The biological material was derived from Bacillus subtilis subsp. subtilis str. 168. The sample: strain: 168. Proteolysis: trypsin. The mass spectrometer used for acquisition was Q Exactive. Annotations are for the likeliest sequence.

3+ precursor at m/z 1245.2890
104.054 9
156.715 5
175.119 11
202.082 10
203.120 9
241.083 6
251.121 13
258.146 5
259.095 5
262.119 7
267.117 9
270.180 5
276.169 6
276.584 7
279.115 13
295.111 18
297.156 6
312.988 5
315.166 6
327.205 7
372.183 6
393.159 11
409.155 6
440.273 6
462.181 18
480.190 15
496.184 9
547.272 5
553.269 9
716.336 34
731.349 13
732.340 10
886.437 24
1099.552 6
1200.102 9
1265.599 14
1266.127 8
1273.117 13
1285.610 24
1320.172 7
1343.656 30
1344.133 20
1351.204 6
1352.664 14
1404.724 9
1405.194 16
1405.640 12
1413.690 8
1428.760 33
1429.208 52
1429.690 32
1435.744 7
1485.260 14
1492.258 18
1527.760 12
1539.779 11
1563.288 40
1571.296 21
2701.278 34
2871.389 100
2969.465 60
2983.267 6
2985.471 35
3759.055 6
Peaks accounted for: 104.05 imm(M), 175.12 y1, 251.12 a2, 258.15 internal-SIG, 270.18 internal-IGV, 276.17 y2, 279.12 b2, 297.16 internal-NSI-H2O, 315.17 internal-NSI, 327.21 internal-GVIG, 393.16 b3, 462.18 b4-H2O, 480.19 b4, 553.27 y4, 716.34 y5, 731.35 b7-H2O, 732.34 b7-NH3, 886.44 y7, 1099.55 y9, 1200.10 y22++, 1285.61 y11, 1413.69 y12, 1527.76 y13, 1571.30 y30++, 2985.47 y28
Best candidate: MFNSIGVIGLGVM(ox)GSNIALNMANKGENVAVYNYTR, leaning; alternatively MFNSIGVIGLGVMGSNIALNM(ox)ANKGENVAVYNYTR, doubtful; alternatively M(ox)FNSIGVIGLGVMGSNIALNMANKGENVAVYNYTR, doubtful
Species: Bacillus subtilis
Neutral mass: 3732.845 Da